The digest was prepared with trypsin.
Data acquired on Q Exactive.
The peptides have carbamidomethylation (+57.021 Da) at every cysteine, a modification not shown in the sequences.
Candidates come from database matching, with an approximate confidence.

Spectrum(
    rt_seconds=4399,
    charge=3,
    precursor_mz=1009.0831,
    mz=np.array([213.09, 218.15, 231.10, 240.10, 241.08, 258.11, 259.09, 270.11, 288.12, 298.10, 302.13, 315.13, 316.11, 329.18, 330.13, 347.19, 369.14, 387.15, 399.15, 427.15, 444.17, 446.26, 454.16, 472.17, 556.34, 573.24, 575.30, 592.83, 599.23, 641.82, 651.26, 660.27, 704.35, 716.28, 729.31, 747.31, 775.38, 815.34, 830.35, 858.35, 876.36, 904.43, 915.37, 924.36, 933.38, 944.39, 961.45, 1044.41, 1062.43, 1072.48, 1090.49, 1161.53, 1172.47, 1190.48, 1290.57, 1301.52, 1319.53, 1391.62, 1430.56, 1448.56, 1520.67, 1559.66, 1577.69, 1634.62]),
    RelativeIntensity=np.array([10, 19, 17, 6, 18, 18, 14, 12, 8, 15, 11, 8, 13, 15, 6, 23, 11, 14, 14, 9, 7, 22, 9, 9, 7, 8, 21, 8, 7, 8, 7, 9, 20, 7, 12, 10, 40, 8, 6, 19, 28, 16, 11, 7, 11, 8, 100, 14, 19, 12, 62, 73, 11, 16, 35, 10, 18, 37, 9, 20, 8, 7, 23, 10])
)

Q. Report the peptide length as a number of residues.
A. 28 residues.

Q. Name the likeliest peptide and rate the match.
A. EGSSEKEEGEQEEGETEAEGEAEEVEAK
Certainty: 0.99

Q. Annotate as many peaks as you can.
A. 213.09 is internal ET-H2O | 218.15 is y2 | 231.10 is internal ET | 240.10 is internal EQ-H2O | 241.08 is internal EE-H2O | 258.11 is internal EQ | 259.09 is internal EE | 270.11 is internal GET-H2O | 288.12 is internal GET | 298.10 is internal EEG-H2O | 302.13 is internal TEA | 315.13 is internal GEQ | 316.11 is internal EEG | 329.18 is y3-H2O | 330.13 is internal EAE | 347.19 is y3 | 369.14 is internal EQE-H2O | 387.15 is internal EQE | 444.17 is internal EGEQ | 446.26 is y4 | 472.17 is b5-H2O | 575.30 is y5 | 651.26 is b12-H2O^2+ | 660.27 is b12^2+ | 704.35 is y6 | 729.31 is b7-H2O | 747.31 is b7 | 775.38 is y7 | 858.35 is b8-H2O | 876.36 is b8 | 904.43 is y8 | 915.37 is b9-H2O | 933.38 is b9 | 961.45 is y9 | 1044.41 is b10-H2O | 1062.43 is b10 | 1072.48 is y10-H2O | 1090.49 is y10 | 1161.53 is y11 | 1172.47 is b11-H2O | 1190.48 is b11 | 1290.57 is y12 | 1301.52 is b12-H2O | 1319.53 is b12 | 1391.62 is y13 | 1430.56 is b13-H2O | 1448.56 is b13 | 1520.67 is y14 | 1559.66 is y15-H2O | 1577.69 is y15 | 1634.62 is b15

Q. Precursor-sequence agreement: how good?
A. Against the calculated m/z of 1009.0848, the error is -1.7 ppm.

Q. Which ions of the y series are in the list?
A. y2, y3, y4, y5, y6, y7, y8, y9, y10, y11, y12, y13, y14 and y15.

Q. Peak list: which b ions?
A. b7, b8, b9, b10, b11, b12, b13 and b15.